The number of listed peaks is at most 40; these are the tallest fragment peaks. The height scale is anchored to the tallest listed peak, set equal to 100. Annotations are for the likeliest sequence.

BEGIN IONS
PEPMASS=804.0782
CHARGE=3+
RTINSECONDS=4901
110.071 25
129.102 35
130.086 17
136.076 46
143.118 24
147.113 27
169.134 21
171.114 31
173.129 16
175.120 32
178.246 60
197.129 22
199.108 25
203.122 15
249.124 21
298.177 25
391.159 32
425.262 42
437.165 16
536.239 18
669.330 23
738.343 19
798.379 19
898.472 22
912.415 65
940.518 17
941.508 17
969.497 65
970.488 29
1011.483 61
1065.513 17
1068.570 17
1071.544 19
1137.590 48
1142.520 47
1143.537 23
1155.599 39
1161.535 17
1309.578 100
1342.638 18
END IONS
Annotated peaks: 175.12 = y1+, 425.26 = y3+, 669.33 = y5+, 798.38 = y6+, 912.42 = y7+, 1011.48 = y8+, 1142.52 = y9+, 1342.64 = y11+, 171.11 = b2+, 898.47 = b8+, 969.50 = b9+, 1068.57 = b10+, 1155.60 = b11+, 1137.59 = b11-H2O+, 143.12 = a2+, 941.51 = a9+, 110.07 = imm(H)
Suggested sequence: AVVLRDDEAVSIMVNEEDHLR (confidence 90%)
Molecular formula: C101H168N30O36S
Calculated monoisotopic mass: 2409.1958 Da
Precursor mass error: +7.0 ppm
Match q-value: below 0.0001
Observed mass: 2409.213 Da

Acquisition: Sample species: Moorella thermoacetica ATCC 39073. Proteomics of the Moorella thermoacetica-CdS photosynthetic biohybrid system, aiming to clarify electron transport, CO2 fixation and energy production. Experimental condition: strain: ATCC 39073. Digestion protease: trypsin. Spectra were acquired by HCD fragmentation; the instrument was Orbitrap Fusion Lumos.